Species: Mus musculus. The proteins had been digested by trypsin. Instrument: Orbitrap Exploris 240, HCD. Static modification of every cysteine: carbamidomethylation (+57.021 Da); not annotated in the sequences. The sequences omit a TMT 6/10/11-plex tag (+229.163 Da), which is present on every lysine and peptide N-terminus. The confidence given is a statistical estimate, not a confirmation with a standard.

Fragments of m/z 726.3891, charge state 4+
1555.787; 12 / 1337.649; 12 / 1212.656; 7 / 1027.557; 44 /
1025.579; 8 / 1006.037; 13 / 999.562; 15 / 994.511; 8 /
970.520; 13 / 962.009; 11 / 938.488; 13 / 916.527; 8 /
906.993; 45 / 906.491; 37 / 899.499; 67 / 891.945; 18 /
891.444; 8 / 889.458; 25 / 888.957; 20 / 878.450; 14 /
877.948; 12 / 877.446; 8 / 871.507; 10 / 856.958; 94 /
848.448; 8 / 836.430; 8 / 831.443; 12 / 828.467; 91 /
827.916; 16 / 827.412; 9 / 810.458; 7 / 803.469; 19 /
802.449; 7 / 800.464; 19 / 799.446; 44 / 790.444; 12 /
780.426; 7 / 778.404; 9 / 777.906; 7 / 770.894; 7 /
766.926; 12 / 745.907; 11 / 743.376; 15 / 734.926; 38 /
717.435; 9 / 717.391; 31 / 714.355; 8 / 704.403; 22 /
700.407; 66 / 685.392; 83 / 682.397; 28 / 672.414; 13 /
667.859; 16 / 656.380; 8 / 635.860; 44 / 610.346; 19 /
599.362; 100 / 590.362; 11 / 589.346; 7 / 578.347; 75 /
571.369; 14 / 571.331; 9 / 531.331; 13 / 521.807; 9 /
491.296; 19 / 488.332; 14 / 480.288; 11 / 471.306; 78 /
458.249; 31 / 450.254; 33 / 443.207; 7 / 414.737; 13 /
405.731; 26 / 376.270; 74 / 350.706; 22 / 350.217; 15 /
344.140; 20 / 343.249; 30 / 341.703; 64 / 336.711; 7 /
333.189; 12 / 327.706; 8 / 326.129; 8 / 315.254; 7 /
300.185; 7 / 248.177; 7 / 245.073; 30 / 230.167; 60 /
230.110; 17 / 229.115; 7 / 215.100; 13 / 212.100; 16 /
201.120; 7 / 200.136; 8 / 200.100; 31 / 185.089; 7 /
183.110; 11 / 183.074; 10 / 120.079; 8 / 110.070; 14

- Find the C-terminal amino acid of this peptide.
  Lysine, symbol K.

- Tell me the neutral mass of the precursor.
  The expression (m/z − 1.00728) × 4 evaluates to 2901.527 Da.

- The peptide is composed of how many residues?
  Peptide length = 21 residues.

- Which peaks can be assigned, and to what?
  376.270 y1
491.296 y2
590.362 y3
704.403 y4
803.469 y5
480.288 y6++
610.346 y8++
667.859 y9++
717.391 y10++
766.926 y11++
831.443 y12++
888.957 y13++
938.488 y14++
343.249 b1
471.306 b2
599.362 b3
700.407 b4
828.467 b5
899.499 b6
1027.557 b7
578.347 y8-CH4SO++
635.860 y9-CH4SO++
685.392 y10-CH4SO++
734.926 y11-CH4SO++
799.446 y12-CH4SO++
856.958 y13-CH4SO++
906.491 y14-CH4SO++
682.397 b4-H2O
810.458 b5-H2O
315.254 a1
571.369 a3
672.414 a4
871.507 a6
999.562 a7
326.129 internal VDE-H2O
344.140 internal VDE
443.207 internal VDEV
230.167 tag ion
889.458 y13++ isotope
906.993 y14-CH4SO++ isotope

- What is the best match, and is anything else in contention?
  #1 LQQTQAQVDEVVDIM[Oxidation]RVNVDK | 99%